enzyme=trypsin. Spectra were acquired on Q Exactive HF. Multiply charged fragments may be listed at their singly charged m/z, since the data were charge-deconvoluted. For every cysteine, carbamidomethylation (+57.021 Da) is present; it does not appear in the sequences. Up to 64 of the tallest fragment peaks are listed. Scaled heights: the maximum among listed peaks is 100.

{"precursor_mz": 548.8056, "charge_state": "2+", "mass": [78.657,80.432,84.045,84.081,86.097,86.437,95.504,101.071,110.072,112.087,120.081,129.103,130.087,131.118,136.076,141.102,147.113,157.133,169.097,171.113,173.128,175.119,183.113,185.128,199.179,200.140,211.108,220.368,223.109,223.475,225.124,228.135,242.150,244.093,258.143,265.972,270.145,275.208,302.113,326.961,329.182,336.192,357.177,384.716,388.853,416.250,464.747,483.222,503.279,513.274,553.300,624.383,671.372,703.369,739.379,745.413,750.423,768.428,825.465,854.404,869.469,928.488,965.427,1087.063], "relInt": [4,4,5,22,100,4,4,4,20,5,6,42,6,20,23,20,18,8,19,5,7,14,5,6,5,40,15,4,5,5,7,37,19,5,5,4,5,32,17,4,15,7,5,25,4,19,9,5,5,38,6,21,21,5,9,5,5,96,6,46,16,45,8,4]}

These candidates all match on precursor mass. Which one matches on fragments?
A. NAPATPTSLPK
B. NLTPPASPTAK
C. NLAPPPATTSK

B - NLTPPASPTAK. Matched b and y fragment ions: 1 for A, 10 for B and 3 for C.

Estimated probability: 0.99
Labelled peaks: 147.113 y1, 416.250 y4, 503.279 y5, 671.372 y7, 336.192 y7^2, 768.428 y8, 384.716 y8^2, 869.469 y9, 228.135 b2, 329.182 b3, 129.103 y1-H2O, 130.087 y1-NH3, 750.423 y8-H2O, 211.108 b2-NH3, 200.140 a2, 141.102 PA-CO internal, 169.097 PA internal, 270.145 PTA internal, 357.177 ASPT internal, 84.081 imm(K-NH3), 86.097 imm(L/I)